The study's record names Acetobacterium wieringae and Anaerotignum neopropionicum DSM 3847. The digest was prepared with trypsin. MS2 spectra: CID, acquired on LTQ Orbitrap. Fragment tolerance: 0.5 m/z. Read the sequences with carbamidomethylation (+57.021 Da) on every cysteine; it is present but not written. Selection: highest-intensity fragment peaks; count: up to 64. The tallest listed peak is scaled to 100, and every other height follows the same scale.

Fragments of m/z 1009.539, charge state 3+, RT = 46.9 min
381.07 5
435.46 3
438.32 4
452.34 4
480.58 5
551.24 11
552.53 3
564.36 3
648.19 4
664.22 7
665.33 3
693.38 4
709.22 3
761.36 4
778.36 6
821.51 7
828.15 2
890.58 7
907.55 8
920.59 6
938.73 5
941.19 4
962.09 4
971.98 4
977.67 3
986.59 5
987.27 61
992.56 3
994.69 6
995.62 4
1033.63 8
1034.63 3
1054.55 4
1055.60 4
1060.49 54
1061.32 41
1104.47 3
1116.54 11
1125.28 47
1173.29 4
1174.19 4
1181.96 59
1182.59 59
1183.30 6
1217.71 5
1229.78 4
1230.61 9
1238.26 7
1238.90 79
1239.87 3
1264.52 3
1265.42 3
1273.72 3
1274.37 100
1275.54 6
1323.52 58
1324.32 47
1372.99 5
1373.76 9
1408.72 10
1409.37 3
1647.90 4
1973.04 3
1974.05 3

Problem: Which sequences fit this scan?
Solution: LPAVVAINEFPLDTEAELALVKEECQK
ID confidence: very likely, 90%
Other candidates: -

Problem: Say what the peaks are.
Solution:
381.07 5 ?
435.46 3 ?
438.32 4 ?
452.34 4 ?
480.58 5 ?
551.24 11 b6
552.53 3 ?
564.36 3 y4
648.19 4 ?
664.22 7 ?
665.33 3 ?
693.38 4 y5
709.22 3 ?
761.36 4 ?
778.36 6 b8
821.51 7 y6
828.15 2 ?
890.58 7 b9-NH3
907.55 8 b9
920.59 6 y7
938.73 5 y16++
941.19 4 ?
962.09 4 b18++
971.98 4 y26+++
977.67 3 ?
986.59 5 ?
987.27 61 y17++
992.56 3 ?
994.69 6 ?
995.62 4 ?
1033.63 8 y8
1034.63 3 y8 isotope
1054.55 4 b10
1055.60 4 ?
1060.49 54 y18++
1061.32 41 ?
1104.47 3 y9
1116.54 11 y19-NH3++ or y19-H2O++
1125.28 47 y19++
1173.29 4 y20-H2O++
1174.19 4 ?
1181.96 59 y20++
1182.59 59 ?
1183.30 6 ?
1217.71 5 y10
1229.78 4 y21-H2O++
1230.61 9 ?
1238.26 7 ?
1238.90 79 y21++
1239.87 3 ?
1264.52 3 ?
1265.42 3 ?
1273.72 3 ?
1274.37 100 y22++
1275.54 6 ?
1323.52 58 y23++
1324.32 47 ?
1372.99 5 ?
1373.76 9 ?
1408.72 10 y25++
1409.37 3 ?
1647.90 4 y14
1973.04 3 y17
1974.05 3 y17 isotope

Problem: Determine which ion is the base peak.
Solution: The peak at m/z 1274.37 belongs to y22++, i.e. the last 22 residues (AINEFPLDTEAELALVKEECQK), charge 2+.

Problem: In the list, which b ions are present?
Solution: b6, b8, b9, b10 and b18.